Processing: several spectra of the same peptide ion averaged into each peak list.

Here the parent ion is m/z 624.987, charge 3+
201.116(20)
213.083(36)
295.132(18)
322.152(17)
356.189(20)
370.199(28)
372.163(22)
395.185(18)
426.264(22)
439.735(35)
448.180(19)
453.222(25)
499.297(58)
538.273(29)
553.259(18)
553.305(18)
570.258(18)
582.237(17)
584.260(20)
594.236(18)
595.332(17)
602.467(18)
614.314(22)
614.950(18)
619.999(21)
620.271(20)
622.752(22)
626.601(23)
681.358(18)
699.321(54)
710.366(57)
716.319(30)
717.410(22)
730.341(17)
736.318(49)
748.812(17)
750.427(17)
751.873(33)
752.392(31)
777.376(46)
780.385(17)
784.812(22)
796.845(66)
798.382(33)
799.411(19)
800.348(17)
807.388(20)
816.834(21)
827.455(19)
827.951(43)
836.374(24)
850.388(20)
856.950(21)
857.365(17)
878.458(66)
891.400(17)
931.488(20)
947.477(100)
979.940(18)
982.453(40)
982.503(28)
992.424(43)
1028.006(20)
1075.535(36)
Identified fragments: 499.297 -> y5, 614.314 -> y6, 777.376 -> y7, 947.477 -> y9, 1075.535 -> y10, 538.273 -> y10 2+, 372.163 -> b3, 699.321 -> b7, 798.382 -> b8, 807.388 -> y16-NH3 2+, 453.222 -> b4-H2O, 780.385 -> b8-H2O
Best match: ELEVGGNVQGIYDLGPGR
Confidence: 0.90
Explained intensity: 26% | Bond coverage: 7 of 17

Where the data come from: The biological source of the sample is Zea mays. Fragmentation | CID.